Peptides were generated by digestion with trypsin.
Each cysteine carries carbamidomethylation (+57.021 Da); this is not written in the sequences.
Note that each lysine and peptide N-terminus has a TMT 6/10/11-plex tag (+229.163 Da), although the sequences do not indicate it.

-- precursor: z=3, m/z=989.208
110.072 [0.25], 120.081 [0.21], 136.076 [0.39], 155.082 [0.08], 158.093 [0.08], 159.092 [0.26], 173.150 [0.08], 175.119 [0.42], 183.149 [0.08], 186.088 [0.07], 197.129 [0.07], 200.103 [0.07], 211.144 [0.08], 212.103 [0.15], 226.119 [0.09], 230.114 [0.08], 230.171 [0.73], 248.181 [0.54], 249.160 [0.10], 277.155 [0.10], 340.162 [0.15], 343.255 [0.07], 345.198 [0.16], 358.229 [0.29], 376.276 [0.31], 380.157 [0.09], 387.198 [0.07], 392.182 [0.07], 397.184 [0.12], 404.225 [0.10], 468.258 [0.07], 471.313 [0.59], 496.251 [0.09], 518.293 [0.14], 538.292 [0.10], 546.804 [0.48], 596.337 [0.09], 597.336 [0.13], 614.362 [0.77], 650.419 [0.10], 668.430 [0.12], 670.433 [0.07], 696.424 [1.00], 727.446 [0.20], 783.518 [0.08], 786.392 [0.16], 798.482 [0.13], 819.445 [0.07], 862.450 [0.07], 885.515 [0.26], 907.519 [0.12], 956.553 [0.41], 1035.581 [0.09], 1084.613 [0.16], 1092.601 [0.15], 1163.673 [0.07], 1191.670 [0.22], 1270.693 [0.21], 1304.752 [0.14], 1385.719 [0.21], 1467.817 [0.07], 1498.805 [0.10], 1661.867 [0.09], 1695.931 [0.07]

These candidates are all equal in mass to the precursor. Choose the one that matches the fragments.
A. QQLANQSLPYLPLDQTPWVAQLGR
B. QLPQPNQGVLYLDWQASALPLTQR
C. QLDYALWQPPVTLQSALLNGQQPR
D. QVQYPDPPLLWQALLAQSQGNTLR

It is B, QLPQPNQGVLYLDWQASALPLTQR. Looking at matched b and y ions, we get 3 for A, 22 for B, 3 for C and 2 for D.

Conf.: confident
Matched peaks: y(1)+ at 175.12 | y(3)+ at 404.23 | y(5)+ at 614.36 | y(6)+ at 727.45 | y(7)+ at 798.48 | y(8)+ at 885.52 | y(9)+ at 956.55 | y(10)+ at 1084.61 | y(11)+ at 1270.69 | y(12)+ at 1385.72 | y(13)+ at 1498.81 | y(14)+ at 1661.87 | b(1)+ at 358.23 | b(2)+ at 471.31 | b(4)+ at 696.42 | b(6)+ at 907.52 | b(7)+ at 1035.58 | b(8)+ at 1092.60 | b(9)+ at 1191.67 | b(10)+ at 1304.75 | b(11)+ at 1467.82 | b(13)+ at 1695.93 | y(1)-NH3+ at 158.09 | y(3)-NH3+ at 387.20 | y(5)-NH3+ at 597.34 | a(4)+ at 668.43 | a(9)+ at 1163.67 | LP-CO internal at 183.15 | QG internal at 186.09 | QA internal at 200.10 | LP internal at 211.14 | PN internal at 212.10 | PQ internal at 226.12 | TQ internal at 230.11 | LY-CO internal at 249.16 | LY internal at 277.16 | QPN internal at 340.16 | YLD internal at 392.18 | PNQG internal at 397.18 | PNQGV internal at 496.25 | imm. Y at 136.08 | imm. W at 159.09 | whole tag at 230.17